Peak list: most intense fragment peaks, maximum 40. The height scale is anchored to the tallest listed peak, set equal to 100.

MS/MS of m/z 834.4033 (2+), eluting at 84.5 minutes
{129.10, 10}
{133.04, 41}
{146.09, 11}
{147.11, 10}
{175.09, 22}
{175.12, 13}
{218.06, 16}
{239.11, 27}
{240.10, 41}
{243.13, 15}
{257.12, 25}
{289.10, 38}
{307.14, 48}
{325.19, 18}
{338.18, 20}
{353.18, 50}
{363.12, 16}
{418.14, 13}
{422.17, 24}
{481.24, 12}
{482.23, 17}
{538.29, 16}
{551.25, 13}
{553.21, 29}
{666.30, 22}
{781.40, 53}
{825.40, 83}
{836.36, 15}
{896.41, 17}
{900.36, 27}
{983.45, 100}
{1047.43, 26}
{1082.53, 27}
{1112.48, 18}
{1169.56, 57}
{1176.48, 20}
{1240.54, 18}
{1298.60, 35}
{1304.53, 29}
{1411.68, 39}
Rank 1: QQLESVSN[Deamidated]GWTVYR - 0.99
Intensity explained: 56%
Bond coverage: 9 of 13
Source protein: Integrator complex subunit 7 (INTS7, Q9NVH2)
Matched peaks:
{129.10, 10} ?
{133.04, 41} ?
{146.09, 11} ?
{147.11, 10} ?
{175.09, 22} ?
{175.12, 13} y1
{218.06, 16} ?
{239.11, 27} b2-H2O
{240.10, 41} b2-NH3
{243.13, 15} LE internal
{257.12, 25} b2
{289.10, 38} ?
{307.14, 48} ?
{325.19, 18} ?
{338.18, 20} y2
{353.18, 50} b3-NH3
{363.12, 16} ?
{418.14, 13} ?
{422.17, 24} ?
{481.24, 12} b4-H2O
{482.23, 17} b4-NH3
{538.29, 16} y4
{551.25, 13} ?
{553.21, 29} ?
{666.30, 22} ?
{781.40, 53} y6
{825.40, 83} prec-H2O++
{836.36, 15} ?
{896.41, 17} ?
{900.36, 27} ?
{983.45, 100} y8
{1047.43, 26} ?
{1082.53, 27} y9
{1112.48, 18} ?
{1169.56, 57} y10
{1176.48, 20} ?
{1240.54, 18} ?
{1298.60, 35} y11
{1304.53, 29} ?
{1411.68, 39} y12
Probably co-isolated: MAC[Carbamidomethyl]GAEFSM[Oxidation]IMDC[Carbamidomethyl]K [z=2] - y1 147.11, y2 307.14, b3 363.12, y3 422.17, y5 666.30, y7 900.36, y8 1047.43, y9 1176.48, y11 1304.53

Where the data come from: Organism of origin: Homo sapiens. The sample: strain: K562; treatment: none (nuclear proteome); extract: nuclear extract, FASP digest; method: label-free, SAX fractionation; fraction: SAX pH 4. The proteins were cleaved with trypsin. Method used for fragmentation: HCD.